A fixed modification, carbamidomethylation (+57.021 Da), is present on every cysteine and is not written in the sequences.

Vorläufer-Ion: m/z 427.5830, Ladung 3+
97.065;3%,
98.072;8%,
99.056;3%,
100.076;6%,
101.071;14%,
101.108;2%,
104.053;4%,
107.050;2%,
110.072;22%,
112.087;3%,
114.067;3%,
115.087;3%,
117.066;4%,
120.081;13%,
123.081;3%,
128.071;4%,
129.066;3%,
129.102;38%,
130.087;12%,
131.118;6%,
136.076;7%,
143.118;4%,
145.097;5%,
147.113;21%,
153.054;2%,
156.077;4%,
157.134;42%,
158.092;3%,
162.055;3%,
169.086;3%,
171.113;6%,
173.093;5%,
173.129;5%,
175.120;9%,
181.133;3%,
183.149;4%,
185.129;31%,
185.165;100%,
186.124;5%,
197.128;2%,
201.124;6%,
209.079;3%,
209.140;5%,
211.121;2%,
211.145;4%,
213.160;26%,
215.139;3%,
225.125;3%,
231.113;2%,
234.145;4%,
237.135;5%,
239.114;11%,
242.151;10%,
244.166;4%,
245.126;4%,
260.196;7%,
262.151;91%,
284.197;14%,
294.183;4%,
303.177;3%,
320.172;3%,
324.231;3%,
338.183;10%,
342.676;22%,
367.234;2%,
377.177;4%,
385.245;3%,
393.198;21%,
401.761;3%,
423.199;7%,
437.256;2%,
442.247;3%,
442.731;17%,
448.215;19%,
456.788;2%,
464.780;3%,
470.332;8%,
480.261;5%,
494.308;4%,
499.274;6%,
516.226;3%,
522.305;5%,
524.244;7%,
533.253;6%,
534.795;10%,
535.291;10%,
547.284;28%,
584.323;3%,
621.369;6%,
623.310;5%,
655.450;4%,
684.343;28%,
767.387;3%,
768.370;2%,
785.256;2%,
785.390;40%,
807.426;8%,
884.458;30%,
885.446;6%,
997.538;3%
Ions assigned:
110.072  Imm-H
112.087  Imm-R-17
143.118  internal VA-28
157.134  internal AI-28
158.092  y1-17
171.113  internal VA
173.129  internal VT-28
175.120  y1
185.129  internal AI
185.165  a2
201.124  internal VT
209.140  internal HV-28
211.121  internal TH-28
213.160  b2
237.135  internal HV
239.114  internal TH
245.126  y2-17
262.151  y2
284.197  b3
320.172  internal VTH-18
338.183  internal VTH
342.676  y6^2
377.177  y3
385.245  internal AIVT
393.198  y7^2
423.199  internal HVAD
442.731  y8^2
448.215  y4
499.274  y9^2
534.795  y10^2
547.284  y5
584.323  y11^2
684.343  y6
767.387  y7-18
768.370  y7-17
785.390  y7
884.458  y8
997.538  y9
Match: LVAIVTHVADSR
Reliability: very strong, 99%
Modified residues: none
Calculated monoisotopic mass: 1279.7248 Da
Cleavages seen: 11 of 11
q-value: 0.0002
Organism: Anaerostipes caccae

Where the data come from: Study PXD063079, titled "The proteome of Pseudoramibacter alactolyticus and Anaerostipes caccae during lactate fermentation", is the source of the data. Species in the dataset: Anaerostipes caccae and Pseudoramibacter alactolyticus. Conditions of this sample: material: cells; time: mid-exponential phase. Proteins were proteolysed with trypsin. MS/MS on Q Exactive, fragmentation by HCD.